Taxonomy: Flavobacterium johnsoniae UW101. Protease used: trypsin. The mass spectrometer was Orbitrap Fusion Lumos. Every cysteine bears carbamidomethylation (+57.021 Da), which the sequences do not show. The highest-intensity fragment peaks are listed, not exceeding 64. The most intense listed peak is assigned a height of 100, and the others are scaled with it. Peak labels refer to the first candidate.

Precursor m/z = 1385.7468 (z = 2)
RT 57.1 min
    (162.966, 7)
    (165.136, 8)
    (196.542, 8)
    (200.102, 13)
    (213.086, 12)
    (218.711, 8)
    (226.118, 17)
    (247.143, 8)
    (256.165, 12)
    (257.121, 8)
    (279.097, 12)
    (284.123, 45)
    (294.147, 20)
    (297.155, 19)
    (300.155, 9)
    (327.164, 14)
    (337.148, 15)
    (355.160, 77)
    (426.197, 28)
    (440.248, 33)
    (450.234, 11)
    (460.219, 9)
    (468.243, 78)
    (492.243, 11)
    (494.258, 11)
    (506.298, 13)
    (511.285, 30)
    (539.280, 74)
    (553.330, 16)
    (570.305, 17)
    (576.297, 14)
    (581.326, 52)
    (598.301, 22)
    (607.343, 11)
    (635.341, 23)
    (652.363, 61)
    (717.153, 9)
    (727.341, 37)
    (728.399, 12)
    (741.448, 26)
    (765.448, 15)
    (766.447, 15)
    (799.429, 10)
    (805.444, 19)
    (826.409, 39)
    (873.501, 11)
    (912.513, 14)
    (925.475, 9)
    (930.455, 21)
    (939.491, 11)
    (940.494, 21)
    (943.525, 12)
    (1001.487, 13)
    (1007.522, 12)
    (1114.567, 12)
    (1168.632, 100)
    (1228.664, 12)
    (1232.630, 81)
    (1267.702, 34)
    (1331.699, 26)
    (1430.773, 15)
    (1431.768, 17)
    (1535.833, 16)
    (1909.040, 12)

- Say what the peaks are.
  - y2 +M[+15.9949]K, 294.147
- y4 +VL, 506.298
- y5 +E, 635.341
- y7 +GI, 805.444
- y9 +AM, 1007.522
- y11 +PQ, 1232.630
- y12 +V, 1331.699
- y13 +V, 1430.773
- b5, 468.243
- b6 +A, 539.280
- b7 +I, 652.363
- b8 +L, 765.448
- b9 +F, 912.513
- b11 +SD, 1114.567
- y7-CH4SO, 741.448
- y9-CH4SO, 943.525
- y11-CH4SO, 1168.632
- y12-CH4SO, 1267.702
- b5-H2O, 450.234
- a5, 440.248
- a6, 511.285
- internal-AAI, 256.165
- internal-APD, 284.123
- internal-PQA, 297.155
- internal-GIE, 300.155
- internal-APDA, 355.160
- internal-PDAAIL, 581.326
- internal-PQAMGI, 598.301
- y13 M+1, 1431.768

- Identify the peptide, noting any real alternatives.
  IAPDAAILFSDILVVPQAMGIEVLM[+15.9949]K, 0.99

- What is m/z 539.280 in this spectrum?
  The peak at m/z 539.280 is b6: the first 6 residues (IAPDAA), charge 1+.